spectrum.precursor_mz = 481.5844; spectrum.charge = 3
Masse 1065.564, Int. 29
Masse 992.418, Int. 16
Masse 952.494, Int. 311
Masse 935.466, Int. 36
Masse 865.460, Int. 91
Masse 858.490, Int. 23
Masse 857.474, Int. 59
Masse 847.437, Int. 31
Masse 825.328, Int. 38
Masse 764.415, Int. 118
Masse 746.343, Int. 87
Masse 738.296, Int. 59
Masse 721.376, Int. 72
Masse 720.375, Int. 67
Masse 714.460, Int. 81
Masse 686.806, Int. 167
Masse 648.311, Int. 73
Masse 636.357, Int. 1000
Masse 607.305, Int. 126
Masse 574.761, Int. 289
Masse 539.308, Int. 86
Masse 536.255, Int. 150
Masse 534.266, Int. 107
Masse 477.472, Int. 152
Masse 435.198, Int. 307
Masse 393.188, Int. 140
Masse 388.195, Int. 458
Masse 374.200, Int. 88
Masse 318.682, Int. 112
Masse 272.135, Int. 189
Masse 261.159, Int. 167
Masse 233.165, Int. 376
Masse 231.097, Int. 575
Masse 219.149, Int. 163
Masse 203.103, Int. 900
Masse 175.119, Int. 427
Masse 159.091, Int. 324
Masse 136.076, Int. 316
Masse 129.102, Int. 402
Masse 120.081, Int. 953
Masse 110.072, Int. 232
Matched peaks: 175.119 = y_1 +R, 539.308 = y_4 +HNL, 636.357 = y_5 +P, 318.682 = y_5++, 764.415 = y_6 +Q, 865.460 = y_7 +T, 952.494 = y_8 +S, 231.097 = b_2 +TE, 374.200 = y_6-NH3++, 935.466 = y_8-NH3, 203.103 = a_2, 233.165 = int. FL-CO, 261.159 = int. FL, 110.072 = immonium H, 120.081 = immonium F
First choice: TEFLSTQPHNLR
Confidence: confident
Mods: none
Elemental formula: C63H99N19O20
Theoretical neutral mass: 1441.7314 Da
Precursor mass error: -0.0 ppm
Matched intensity: 58%
Bond coverage: 7 of 11
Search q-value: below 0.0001
Protein: Origin recognition complex subunit 2 (Orc2, Q60862)
Location: 155-166

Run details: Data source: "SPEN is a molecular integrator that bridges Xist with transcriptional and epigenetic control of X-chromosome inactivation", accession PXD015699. The sample is from Mus musculus. The digesting enzyme was trypsin. Data were collected with HCD fragmentation on Q Exactive HF-X.